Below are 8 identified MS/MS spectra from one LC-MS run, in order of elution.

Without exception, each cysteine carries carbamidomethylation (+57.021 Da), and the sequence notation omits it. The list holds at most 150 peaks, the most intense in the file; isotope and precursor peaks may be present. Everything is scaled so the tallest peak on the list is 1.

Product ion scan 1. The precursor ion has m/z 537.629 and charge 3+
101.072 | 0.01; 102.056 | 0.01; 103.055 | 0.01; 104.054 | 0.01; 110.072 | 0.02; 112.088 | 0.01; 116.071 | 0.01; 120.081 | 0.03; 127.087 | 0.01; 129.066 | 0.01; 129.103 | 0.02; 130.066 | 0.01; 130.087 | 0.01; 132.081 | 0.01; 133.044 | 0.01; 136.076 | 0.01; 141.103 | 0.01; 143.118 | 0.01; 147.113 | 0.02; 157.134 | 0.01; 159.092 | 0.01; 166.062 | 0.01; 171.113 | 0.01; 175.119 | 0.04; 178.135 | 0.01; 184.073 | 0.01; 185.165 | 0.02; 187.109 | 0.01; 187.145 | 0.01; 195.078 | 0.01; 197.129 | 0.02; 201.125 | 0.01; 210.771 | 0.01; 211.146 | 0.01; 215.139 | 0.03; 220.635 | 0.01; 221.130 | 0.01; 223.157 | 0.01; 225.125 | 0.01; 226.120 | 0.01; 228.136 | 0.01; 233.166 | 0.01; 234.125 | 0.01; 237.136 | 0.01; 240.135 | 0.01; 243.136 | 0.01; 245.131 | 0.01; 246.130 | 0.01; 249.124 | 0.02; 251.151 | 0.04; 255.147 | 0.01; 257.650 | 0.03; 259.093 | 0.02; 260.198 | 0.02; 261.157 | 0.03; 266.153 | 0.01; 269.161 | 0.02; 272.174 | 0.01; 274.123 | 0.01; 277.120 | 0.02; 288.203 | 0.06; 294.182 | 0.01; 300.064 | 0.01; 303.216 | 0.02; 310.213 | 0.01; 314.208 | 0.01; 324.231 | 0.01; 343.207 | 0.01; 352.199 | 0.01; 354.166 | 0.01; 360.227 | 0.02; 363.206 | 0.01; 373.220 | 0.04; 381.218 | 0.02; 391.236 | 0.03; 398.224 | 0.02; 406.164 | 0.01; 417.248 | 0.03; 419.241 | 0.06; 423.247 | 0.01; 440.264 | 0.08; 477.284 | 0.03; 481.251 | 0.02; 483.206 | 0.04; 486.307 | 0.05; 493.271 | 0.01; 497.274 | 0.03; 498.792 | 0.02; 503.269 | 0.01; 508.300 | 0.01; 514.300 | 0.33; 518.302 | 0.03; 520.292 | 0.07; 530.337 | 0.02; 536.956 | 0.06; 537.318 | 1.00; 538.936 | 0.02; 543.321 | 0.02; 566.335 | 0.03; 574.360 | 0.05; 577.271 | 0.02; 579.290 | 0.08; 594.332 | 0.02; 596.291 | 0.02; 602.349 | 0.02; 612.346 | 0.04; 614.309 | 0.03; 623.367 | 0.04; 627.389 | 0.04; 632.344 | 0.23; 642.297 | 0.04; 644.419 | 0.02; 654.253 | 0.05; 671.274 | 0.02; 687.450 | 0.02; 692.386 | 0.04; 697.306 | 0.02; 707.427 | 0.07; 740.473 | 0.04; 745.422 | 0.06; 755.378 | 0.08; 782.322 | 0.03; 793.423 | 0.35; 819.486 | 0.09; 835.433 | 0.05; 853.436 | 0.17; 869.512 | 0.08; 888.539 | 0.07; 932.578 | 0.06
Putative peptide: MLGQFDLVGIPPAPR
Probability: 90%
Runners-up: none
Chemical formula: C74H119N19O19S
Share of listed intensity explained: 8%
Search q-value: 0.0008
Residues the ladder does not order: M1-L2, G3-F5, D6-V8, G9-I10
Ions assigned:
175.12	y1
272.17	y2
343.21	y3
440.26	y4
220.64	y4^2+
269.16	y5^2+
707.43	y7
245.13	b2
577.27	b5
255.15	y2-NH3
520.29	y5-NH3
101.07	immonium Q
104.05	immonium M
112.09	immonium R-NH3
120.08	immonium F

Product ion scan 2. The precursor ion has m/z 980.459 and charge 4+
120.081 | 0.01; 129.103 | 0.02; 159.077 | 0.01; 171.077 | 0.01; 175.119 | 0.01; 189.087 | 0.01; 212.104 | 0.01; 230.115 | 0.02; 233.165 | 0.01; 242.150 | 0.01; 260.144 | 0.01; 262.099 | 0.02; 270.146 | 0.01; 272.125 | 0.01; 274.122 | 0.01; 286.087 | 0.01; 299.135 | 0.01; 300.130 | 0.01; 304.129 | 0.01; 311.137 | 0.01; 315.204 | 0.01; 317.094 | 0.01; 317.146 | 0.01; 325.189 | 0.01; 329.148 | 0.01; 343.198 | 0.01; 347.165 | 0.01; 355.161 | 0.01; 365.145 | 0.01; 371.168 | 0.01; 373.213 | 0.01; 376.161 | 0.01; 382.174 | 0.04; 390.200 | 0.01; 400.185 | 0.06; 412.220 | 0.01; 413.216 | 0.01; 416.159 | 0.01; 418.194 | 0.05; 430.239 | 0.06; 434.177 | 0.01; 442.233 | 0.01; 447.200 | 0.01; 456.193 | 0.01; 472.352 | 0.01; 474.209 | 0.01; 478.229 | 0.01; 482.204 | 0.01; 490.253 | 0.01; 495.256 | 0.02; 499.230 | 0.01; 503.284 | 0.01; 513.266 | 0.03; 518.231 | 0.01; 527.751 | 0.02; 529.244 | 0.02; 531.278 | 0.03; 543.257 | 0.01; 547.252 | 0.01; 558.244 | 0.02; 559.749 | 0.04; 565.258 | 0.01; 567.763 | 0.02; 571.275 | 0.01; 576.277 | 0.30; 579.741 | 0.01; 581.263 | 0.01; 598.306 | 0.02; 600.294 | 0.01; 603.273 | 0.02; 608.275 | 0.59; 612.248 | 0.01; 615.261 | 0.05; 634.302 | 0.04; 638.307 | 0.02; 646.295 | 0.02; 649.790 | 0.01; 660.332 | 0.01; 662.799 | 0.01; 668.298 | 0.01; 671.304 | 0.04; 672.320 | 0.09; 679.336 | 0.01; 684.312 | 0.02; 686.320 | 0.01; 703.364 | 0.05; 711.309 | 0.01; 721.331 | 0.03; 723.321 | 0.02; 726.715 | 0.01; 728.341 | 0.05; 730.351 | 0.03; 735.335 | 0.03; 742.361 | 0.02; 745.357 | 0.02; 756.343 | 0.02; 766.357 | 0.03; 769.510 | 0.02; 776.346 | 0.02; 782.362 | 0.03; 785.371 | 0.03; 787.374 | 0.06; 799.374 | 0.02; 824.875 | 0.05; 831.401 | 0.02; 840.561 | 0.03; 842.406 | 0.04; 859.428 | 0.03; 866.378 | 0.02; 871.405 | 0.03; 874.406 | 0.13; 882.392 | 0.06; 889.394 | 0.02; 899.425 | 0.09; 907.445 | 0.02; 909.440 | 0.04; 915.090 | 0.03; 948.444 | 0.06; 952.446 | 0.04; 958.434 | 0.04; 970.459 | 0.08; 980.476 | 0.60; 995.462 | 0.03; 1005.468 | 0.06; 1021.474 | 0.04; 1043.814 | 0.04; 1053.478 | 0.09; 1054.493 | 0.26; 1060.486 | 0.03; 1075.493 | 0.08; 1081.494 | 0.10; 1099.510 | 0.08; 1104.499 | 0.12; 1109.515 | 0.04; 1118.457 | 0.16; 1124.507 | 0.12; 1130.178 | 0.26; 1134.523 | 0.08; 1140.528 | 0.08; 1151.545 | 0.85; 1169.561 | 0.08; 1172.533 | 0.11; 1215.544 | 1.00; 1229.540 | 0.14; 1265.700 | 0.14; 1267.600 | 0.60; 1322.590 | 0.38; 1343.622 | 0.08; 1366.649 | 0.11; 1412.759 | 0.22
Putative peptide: TSTGAIFNNAAQVWNHTFYFSSMKPPM(+15.99)SGGGGEPTGR
Probability: 90%
Runners-up: none
Chemical formula: C172H252N48O54S2
Share of listed intensity explained: 54%
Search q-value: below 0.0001
Residues the ladder does not order: T1-S2, T3-A5, F7-Q12, H16-T17, F18-F20, S21-M23, P26-M27, G30-E33, P34-G36
Ions assigned:
175.12	y1
430.24	y4
730.35	y8
787.37	y9
874.41	y10
559.75	y12^2+
1215.54	y13
608.28	y13^2+
1343.62	y14
672.32	y14^2+
824.88	y17^2+
1053.48	y20^2+
1172.53	y22^2+
1229.54	y23^2+
1322.59	y24^2+
915.09	y25^3+
1130.18	y31^3+
189.09	b2
418.19	b5
531.28	b6
907.45	b17^2+
413.22	y4-NH3
598.31	y6-H2O
1054.49	y12-CH4SO
527.75	y12-CH4SO^2+
1151.55	y13-CH4SO
576.28	y13-CH4SO^2+
1021.47	y20-CH4SO^2+
1140.53	y22-CH4SO^2+
171.08	b2-H2O
272.13	b3-H2O
329.15	b4-H2O
400.19	b5-H2O
513.27	b6-H2O
660.33	b7-H2O
889.39	b9-NH3
390.20	a5
503.28	a6
212.10	int TGA-H2O
230.12	int TGA
242.15	int GAI
300.13	int NNA
317.15	int STGA
343.20	int TGAI
371.17	int NNAA
376.16	int FNN
447.20	int FNNA
120.08	immonium F

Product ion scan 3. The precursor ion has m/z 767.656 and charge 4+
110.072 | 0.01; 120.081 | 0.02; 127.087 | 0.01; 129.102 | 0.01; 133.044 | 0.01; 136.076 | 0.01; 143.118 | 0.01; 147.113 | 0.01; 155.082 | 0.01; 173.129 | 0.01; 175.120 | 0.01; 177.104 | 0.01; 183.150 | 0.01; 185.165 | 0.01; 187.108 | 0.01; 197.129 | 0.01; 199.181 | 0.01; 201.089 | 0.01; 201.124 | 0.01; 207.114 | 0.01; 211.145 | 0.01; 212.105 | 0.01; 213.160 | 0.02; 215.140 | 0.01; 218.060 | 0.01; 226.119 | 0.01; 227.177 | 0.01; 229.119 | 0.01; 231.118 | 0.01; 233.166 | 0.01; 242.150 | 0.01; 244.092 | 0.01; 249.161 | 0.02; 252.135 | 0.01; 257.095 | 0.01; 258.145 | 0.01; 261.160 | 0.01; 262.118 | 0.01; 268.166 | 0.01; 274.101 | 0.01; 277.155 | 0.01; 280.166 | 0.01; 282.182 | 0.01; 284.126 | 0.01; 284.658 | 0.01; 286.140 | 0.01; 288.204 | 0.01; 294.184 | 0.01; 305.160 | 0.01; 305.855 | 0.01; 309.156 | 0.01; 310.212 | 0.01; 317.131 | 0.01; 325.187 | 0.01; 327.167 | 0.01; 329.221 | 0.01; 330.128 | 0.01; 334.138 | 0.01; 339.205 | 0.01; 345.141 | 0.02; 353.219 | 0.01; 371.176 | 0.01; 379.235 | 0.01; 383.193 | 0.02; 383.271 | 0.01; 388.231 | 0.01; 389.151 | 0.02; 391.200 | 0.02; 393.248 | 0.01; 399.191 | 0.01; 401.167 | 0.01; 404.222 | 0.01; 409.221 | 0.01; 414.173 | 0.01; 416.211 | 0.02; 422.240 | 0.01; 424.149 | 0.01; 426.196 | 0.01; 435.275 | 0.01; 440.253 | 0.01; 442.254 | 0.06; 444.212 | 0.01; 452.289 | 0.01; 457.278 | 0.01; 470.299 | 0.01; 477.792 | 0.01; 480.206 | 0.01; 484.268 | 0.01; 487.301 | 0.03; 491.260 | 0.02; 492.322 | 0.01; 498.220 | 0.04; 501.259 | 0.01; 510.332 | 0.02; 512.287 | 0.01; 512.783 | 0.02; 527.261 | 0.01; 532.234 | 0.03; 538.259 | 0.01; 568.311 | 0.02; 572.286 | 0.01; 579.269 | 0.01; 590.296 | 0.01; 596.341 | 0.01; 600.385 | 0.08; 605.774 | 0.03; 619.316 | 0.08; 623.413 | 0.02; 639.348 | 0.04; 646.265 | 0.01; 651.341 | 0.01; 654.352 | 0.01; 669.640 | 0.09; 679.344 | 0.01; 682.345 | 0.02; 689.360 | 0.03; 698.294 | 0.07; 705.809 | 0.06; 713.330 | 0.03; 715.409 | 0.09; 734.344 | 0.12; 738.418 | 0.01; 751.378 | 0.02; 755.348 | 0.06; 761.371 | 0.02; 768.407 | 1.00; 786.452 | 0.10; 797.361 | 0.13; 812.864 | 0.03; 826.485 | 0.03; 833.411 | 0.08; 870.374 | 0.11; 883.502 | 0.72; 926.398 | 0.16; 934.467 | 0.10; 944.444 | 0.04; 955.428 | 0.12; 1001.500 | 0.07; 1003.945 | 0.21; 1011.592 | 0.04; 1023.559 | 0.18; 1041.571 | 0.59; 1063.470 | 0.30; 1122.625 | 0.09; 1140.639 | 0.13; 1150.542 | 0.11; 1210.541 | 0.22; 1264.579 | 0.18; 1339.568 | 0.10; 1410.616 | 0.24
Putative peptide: GTDAVPIVSLLPGATLQAVNSETVDQSTQR
Probability: 90%
Runners-up: none
Chemical formula: C130H219N37O48
Share of listed intensity explained: 13%
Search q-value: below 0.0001
Residues the ladder does not order: G1-D3, P6-I7, V8-L11, P12-V19, S21-E22, T28-Q29
Ions assigned:
175.12	y1
404.22	y3
491.26	y4
619.32	y5
734.34	y6
833.41	y7
934.47	y8
1150.54	y10
1264.58	y11
1001.50	y19^2+
274.10	b3
345.14	b4
444.21	b5
654.35	b7
944.44	y18-NH3^2+
426.20	b5-H2O

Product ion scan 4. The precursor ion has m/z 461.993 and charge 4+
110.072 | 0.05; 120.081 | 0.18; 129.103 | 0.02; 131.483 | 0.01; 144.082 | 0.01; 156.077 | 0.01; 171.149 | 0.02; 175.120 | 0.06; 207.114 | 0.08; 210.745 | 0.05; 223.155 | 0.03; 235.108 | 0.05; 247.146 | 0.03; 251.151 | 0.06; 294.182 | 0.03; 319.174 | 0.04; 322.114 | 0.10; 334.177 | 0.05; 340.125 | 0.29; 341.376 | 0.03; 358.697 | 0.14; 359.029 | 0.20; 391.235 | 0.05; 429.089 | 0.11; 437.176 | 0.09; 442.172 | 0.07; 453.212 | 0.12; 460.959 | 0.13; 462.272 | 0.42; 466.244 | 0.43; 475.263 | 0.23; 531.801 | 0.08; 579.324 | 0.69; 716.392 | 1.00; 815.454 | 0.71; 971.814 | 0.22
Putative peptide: SDHIPFSFVVHLFGSR
Probability: 99%
Runners-up: none
Chemical formula: C87H125N23O22
Share of listed intensity explained: 70%
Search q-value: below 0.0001
Residues the ladder does not order: S1-H3, P5-V9, G14-S15
Ions assigned:
175.12	y1
319.17	y3
466.24	y4
579.32	y5
716.39	y6
358.70	y6^2+
815.45	y7
340.13	b3
453.21	b4
322.11	b3-H2O
207.11	int FS-CO
223.16	int HI-CO
235.11	int FS
247.15	int FV
251.15	int HI
334.18	int SFV
110.07	immonium H
120.08	immonium F

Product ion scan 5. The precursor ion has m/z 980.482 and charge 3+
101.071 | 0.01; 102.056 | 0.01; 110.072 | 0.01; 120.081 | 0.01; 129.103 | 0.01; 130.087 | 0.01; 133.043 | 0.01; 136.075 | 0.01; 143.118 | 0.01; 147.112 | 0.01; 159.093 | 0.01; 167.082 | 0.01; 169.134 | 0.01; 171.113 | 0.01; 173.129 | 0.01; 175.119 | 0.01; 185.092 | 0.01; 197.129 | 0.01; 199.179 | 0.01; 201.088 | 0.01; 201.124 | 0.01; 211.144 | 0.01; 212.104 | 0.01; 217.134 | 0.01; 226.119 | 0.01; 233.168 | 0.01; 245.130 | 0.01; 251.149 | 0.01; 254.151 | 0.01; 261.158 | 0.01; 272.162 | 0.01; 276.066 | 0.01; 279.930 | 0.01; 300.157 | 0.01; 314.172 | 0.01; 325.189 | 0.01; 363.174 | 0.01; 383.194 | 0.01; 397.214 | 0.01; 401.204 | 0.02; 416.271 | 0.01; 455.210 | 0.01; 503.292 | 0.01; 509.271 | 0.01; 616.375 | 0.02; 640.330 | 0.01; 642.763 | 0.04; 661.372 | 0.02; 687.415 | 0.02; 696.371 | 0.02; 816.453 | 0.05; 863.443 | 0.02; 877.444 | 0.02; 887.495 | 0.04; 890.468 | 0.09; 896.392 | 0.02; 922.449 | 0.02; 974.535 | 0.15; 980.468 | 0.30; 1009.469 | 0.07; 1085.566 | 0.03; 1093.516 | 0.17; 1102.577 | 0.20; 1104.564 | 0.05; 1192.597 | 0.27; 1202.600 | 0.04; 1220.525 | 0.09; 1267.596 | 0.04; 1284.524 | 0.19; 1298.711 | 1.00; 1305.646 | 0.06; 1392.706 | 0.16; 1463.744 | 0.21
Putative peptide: LM(+15.99)GHFM(+15.99)FLCDPFIPVQSAEALSAVAR
Probability: 90%
Runners-up: none
Chemical formula: C132H203N33O37S3
Share of listed intensity explained: 57%
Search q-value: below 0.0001
Residues the ladder does not order: L1-H4, F5-F7, C9-D10, P11-I13, P14-V15, S22-A25
Ions assigned:
175.12	y1
503.29	y5
616.38	y6
687.42	y7
816.45	y8
887.50	y9
974.54	y10
1102.58	y11
1298.71	y13
455.21	b4
896.39	b7
1009.47	b8
1284.52	b10
642.76	b10^2+
1085.57	y11-NH3
877.44	y17-NH3^2+
197.13	b2-CH4SO
254.15	b3-CH4SO
1220.53	b10-CH4SO
143.12	int AV-CO
171.11	int AV
173.13	int LS-CO
201.09	int AE
201.12	int LS
211.14	int IP
217.13	int PF-CO
245.13	int PF
261.16	int FL
272.16	int ALS
276.07	int CD
314.17	int EAL
325.19	int PVQ
401.20	int EALS
101.07	immonium Q
102.06	immonium E
110.07	immonium H
120.08	immonium F
133.04	immonium C(cam)

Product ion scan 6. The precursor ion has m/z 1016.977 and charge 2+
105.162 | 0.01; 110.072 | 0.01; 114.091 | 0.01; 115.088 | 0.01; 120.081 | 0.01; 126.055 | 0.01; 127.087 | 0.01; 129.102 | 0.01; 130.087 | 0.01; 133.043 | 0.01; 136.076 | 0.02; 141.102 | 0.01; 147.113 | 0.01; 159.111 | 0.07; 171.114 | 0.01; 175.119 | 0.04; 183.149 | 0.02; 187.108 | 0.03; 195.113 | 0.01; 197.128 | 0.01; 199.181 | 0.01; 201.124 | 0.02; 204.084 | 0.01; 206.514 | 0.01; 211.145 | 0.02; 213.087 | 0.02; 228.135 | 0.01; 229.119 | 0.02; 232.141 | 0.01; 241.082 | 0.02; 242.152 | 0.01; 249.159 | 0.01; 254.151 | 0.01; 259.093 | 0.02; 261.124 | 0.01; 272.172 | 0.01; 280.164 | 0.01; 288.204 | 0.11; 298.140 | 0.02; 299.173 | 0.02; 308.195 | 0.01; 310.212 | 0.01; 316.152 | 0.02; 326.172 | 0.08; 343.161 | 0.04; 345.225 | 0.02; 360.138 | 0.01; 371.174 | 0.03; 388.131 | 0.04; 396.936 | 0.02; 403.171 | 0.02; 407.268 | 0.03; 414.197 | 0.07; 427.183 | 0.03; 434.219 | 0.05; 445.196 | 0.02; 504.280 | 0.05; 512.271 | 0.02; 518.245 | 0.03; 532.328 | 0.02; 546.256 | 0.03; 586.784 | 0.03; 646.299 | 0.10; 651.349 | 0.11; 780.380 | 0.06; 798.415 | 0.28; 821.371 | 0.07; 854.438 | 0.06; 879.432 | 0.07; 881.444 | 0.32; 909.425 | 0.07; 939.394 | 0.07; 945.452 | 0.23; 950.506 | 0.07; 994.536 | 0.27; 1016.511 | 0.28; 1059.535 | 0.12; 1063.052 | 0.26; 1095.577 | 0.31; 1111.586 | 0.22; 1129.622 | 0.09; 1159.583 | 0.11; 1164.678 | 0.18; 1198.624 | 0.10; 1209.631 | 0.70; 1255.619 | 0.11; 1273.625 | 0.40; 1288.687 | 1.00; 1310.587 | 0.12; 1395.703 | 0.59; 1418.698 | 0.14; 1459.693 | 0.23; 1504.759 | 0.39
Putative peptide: SVEEEWNTLM(+15.99)FFTDLR
Probability: 99%
Runners-up: none
Chemical formula: C91H133N21O30S
Share of listed intensity explained: 41%
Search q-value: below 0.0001
Residues the ladder does not order: S1-V2, T8-L9, T13-D14
Ions assigned:
175.12	y1
288.20	y2
504.28	y4
651.35	y5
798.42	y6
945.45	y7
1159.58	y9
1273.63	y10
1459.69	y11
187.11	b2
316.15	b3
445.20	b4
994.54	y8-CH4SO
1209.63	y10-CH4SO
1255.62	y10-H2O
1395.70	y11-CH4SO
298.14	b3-H2O
427.18	b4-H2O
159.11	a2
120.08	immonium F
Apparently also in the isolation window: DLNALSEPLQAYLEEAVR (2+, m/z 1016.03): b2 229.12, b3 343.16, y3 345.23, b4 414.20, y11 1288.69, y13 1504.76

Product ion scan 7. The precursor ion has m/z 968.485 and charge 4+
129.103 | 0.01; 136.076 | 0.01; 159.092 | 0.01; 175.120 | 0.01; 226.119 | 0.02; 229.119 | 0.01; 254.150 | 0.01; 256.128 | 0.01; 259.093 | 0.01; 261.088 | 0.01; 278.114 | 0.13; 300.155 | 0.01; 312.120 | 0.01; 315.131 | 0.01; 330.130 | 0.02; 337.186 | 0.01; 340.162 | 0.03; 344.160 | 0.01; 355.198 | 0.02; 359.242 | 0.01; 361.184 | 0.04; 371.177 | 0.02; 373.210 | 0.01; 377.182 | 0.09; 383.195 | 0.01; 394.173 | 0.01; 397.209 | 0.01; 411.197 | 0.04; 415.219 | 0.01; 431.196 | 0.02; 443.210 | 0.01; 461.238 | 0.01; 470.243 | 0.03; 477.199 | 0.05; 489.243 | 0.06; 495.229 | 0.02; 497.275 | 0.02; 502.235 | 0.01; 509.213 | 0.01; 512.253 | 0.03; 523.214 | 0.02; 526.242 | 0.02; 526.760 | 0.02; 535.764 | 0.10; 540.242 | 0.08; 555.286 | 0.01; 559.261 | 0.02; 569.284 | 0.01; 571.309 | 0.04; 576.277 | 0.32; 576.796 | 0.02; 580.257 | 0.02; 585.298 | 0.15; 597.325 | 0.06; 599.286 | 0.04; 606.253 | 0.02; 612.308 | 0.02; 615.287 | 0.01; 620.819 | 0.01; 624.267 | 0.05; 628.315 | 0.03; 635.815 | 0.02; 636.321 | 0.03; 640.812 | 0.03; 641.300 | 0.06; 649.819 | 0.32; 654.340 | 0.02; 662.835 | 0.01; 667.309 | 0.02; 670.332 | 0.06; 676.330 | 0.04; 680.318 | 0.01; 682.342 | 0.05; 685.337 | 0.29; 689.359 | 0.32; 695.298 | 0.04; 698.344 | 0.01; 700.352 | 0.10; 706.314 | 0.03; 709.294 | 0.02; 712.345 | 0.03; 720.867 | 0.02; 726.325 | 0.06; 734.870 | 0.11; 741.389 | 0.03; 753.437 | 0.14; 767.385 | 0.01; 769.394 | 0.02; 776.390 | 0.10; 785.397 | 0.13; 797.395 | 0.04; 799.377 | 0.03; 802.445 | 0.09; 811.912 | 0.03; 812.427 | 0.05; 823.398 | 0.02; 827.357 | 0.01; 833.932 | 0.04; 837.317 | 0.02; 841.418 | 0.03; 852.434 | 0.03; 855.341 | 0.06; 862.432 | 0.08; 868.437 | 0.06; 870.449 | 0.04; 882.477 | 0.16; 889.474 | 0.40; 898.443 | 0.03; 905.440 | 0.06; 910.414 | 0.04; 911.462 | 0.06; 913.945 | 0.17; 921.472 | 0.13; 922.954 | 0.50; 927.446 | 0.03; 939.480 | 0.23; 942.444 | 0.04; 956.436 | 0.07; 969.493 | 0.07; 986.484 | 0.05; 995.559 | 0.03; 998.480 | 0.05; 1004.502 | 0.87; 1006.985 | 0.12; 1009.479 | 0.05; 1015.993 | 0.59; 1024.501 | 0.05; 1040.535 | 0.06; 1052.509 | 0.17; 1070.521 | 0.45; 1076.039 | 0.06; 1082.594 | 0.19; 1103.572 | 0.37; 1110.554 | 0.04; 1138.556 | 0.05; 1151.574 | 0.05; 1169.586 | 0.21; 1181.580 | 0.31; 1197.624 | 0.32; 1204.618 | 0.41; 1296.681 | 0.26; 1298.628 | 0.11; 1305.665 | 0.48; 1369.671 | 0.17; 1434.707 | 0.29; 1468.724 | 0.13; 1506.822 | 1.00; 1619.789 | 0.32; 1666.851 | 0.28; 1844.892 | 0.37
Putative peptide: EEALKEPAAMVEAVTATVWPQNAETTVDSLLSQGER
Probability: 99%
Runners-up: none
Chemical formula: C166H268N44O60S
Share of listed intensity explained: 66%
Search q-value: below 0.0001
Residues the ladder does not order: P7-A8, A16-V18, P20-Q21, N22-A23, G34-E35
Ions assigned:
175.12	y1
361.18	y3
489.24	y4
576.28	y5
689.36	y6
802.45	y7
889.47	y8
1004.50	y9
1103.57	y10
1204.62	y11
1305.67	y12
1434.71	y13
1619.79	y15
1844.89	y17
922.95	y17^2+
1015.99	y18^2+
1151.57	y21^2+
259.09	b2
330.13	b3
443.21	b4
571.31	b5
700.35	b6
868.44	b8
939.48	b9
470.24	b9^2+
1070.52	b10
535.76	b10^2+
1169.59	b11
585.30	b11^2+
1298.63	b12
649.82	b12^2+
1369.67	b13
685.34	b13^2+
1468.72	b14
734.87	b14^2+
785.40	b15^2+
344.16	y3-NH3
986.48	y9-H2O
913.95	y17-H2O^2+
1006.99	y18-H2O^2+
312.12	b3-H2O
682.34	b6-H2O
921.47	b9-H2O
461.24	b9-H2O^2+
1052.51	b10-H2O
526.76	b10-H2O^2+
640.81	b12-H2O^2+
641.30	b12-NH3^2+
676.33	b13-H2O^2+
776.39	b15-H2O^2+
811.91	b16-H2O^2+
862.43	b17-H2O^2+
415.22	a4
226.12	int PQ
229.12	int VE
300.16	int VEA
315.13	int NAE
337.19	int KEP-H2O
340.16	int PQN
355.20	int KEP
371.18	int PAAM
373.21	int VTAT
411.20	int PQNA
431.20	int AMVE
526.24	int WPQN
540.24	int PQNAE
599.29	int PAAMVE
159.09	immonium W

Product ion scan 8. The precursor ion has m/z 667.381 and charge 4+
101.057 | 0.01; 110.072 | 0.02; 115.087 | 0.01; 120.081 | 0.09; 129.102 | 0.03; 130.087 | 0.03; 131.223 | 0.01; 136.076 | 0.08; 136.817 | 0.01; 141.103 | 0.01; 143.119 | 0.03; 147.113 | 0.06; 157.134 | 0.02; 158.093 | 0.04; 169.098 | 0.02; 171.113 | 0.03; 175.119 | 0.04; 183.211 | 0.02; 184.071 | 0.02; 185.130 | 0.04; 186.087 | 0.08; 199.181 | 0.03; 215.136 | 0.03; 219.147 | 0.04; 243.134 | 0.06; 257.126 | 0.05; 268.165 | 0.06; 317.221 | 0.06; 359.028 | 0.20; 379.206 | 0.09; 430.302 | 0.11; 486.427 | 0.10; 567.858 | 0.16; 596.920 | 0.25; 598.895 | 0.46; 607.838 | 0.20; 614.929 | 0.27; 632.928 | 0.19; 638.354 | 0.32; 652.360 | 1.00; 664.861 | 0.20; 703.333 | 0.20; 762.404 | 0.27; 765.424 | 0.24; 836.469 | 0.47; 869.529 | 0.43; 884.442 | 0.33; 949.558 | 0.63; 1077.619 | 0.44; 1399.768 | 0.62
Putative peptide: NAAIEETSLLLLALHQLALPVHSGR
Probability: 90%
Runners-up: none
Chemical formula: C119H200N34O35
Share of listed intensity explained: 47%
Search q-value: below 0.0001
Residues the ladder does not order: N1-A2, I4-L9, L10-L14, P20-G24
Ions assigned:
175.12	y1
652.36	y6
765.42	y7
836.47	y8
949.56	y9
1077.62	y10
607.84	y11^2+
869.53	y16^2+
186.09	b2
257.13	b3
158.09	a2
157.13	int AI-CO
185.13	int AI
243.13	int IE
379.21	int LHQ
110.07	immonium H

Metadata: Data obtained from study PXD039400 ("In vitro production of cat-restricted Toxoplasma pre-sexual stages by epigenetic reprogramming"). The study's record names Homo sapiens and Toxoplasma gondii RH. Infected human fibroblasts were lysed in cell lysis buffer. Proteins were stacked on a NuPAGE gel and digested in-gel with trypsin. NanoLC-MS/MS used a 200 cm µPAC column, a 360-min gradient and a Q Exactive HF. Conditions of this sample: strain: RH AP2XII-1 mAID / AP2XI-2 mAID; material: infected human foreskin fibroblast cells; genotype: AP2XII-1 and AP2XI-2 conditional double knockdown (auxin-inducible degron); treatment: indole-3-acetic acid (AP2 depletion); time: 48 h; medium: DMEM with 10% fetal bovine serum. Protease used: trypsin. The mass spectrometer was Q Exactive HF.